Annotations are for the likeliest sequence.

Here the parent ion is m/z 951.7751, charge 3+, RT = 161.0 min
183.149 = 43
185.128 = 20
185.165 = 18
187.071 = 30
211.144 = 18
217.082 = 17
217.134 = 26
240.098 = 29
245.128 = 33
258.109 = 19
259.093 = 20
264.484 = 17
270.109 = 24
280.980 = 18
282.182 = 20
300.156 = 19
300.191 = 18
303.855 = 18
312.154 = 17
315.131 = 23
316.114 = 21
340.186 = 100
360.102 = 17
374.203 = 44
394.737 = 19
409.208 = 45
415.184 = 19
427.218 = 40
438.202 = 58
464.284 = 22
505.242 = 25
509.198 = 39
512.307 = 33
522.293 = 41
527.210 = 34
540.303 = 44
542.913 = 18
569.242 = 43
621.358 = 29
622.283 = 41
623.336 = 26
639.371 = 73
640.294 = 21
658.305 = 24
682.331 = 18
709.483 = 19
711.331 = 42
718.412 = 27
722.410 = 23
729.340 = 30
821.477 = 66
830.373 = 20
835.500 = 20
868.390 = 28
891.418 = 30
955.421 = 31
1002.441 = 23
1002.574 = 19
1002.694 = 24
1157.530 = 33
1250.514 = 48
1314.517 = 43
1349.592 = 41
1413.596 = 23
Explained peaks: 240.098 b_2-H2O | 258.109 b_2 | 300.156 internal-IGE | 315.131 internal-QAD | 316.114 internal-GEE | 360.102 internal-DDE | 374.203 y_4-CH4SO | 415.184 internal-GEEV | 438.202 y_4 | 505.242 y_5-CH4SO | 527.210 b_5-H2O | 569.242 y_5 | 640.294 b_6-H2O | 658.305 b_6 | 682.331 y_6 | 711.331 b_7-H2O | 729.340 b_7 | 868.390 y_8 | 891.418 y_9-CH4SO | 955.421 y_9 | 1157.530 b_11 | 1250.514 y_12-CH4SO | 1314.517 y_12 | 1349.592 y_13-CH4SO | 1413.596 y_13
Best candidate: EQADTIAIGEEVALVDDESGELMGSM[+15.9949]K - strong, 90%
Chemical formula: C117H193N29O49S2; Calculated monoisotopic mass: 2852.2943 Da; Precursor error: +3.2 ppm; Intensity explained: 39%; Backbone bonds with an ion: 11 of 26; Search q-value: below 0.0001; Protein match: Sulfate adenylyltransferase (sat, Q8KE30); Residues: 92-118; Species: Chlorobaculum tepidum; Observed mass: 2852.303 Da

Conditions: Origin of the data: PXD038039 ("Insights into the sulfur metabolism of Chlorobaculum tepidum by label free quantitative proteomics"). The material is from Chlorobaculum tepidum TLS. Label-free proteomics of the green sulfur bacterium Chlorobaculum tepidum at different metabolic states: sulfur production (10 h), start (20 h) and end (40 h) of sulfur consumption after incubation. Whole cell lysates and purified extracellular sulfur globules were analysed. Sample conditions: material: whole cell lysate; time: 20 hours post incubation. Protease used: trypsin. The peptide ions were fragmented by HCD.